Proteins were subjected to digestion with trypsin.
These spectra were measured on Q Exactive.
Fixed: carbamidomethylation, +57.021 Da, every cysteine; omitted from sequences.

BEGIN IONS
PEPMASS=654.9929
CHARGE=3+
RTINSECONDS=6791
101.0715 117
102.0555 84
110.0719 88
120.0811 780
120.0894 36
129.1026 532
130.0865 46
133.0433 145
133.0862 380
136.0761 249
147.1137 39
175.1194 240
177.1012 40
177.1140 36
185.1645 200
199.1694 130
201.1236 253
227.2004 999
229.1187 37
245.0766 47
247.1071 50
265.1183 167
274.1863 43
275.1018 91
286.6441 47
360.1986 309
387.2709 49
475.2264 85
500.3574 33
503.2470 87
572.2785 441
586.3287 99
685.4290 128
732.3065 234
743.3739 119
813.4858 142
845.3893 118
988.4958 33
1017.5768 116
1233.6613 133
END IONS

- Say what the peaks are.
  y1 175.1194; y3 360.1986; y4 475.2264; y5 572.2785; y5 2+ 286.6441; y6 732.3065; y7 845.3893; b2 229.1187; b8 2+ 503.2470; a2 201.1236; imm Q 101.0715; imm E 102.0555; imm F 120.0811; imm C(cam) 133.0433

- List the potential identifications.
  - DLKKEDFELLCPDGQR: 0.99

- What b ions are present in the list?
  b2 and b8.

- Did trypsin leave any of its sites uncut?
  Missed cleavage count: 2; located after K3 and K4.

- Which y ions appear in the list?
  y1, y3, y4, y5, y6 and y7.

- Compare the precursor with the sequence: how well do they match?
  The error is +2.6 ppm relative to the theoretical m/z of 654.9912.